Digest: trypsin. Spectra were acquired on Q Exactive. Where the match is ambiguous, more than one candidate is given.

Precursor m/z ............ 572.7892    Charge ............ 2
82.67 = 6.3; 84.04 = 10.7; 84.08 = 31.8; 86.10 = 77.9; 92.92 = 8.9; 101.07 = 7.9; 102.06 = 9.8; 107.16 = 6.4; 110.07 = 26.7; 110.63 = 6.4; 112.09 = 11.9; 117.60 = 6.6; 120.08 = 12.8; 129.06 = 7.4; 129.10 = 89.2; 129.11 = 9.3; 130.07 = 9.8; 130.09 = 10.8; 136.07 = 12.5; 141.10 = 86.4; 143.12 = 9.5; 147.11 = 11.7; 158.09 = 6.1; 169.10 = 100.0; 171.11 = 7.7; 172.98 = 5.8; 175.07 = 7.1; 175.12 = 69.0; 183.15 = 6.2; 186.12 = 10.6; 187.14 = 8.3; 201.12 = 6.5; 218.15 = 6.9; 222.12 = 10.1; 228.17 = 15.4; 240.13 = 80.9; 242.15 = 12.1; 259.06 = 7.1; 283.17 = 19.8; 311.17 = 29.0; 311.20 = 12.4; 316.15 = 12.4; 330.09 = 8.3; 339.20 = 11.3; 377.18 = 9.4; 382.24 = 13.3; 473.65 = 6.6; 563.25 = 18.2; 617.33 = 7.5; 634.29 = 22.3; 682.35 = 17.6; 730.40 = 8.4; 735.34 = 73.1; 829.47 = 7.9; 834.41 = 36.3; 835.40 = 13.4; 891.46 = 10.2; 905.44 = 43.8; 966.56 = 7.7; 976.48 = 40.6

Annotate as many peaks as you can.
175.12 [y1], 377.18 [y3], 563.25 [y4], 634.29 [y5], 735.34 [y6], 834.41 [y7], 905.44 [y8], 976.48 [y9], 169.10 [b2], 240.13 [b3], 311.17 [b4], 158.09 [y1-NH3], 222.12 [b3-H2O], 141.10 [a2], 283.17 [a4], 143.12 [internal-AV-CO], 171.11 [internal-AV], 242.15 [internal-AAV], 339.20 [internal-PAAV], 112.09 [immonium R-NH3]

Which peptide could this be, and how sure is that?
#1 APAAVTAWSDR	confident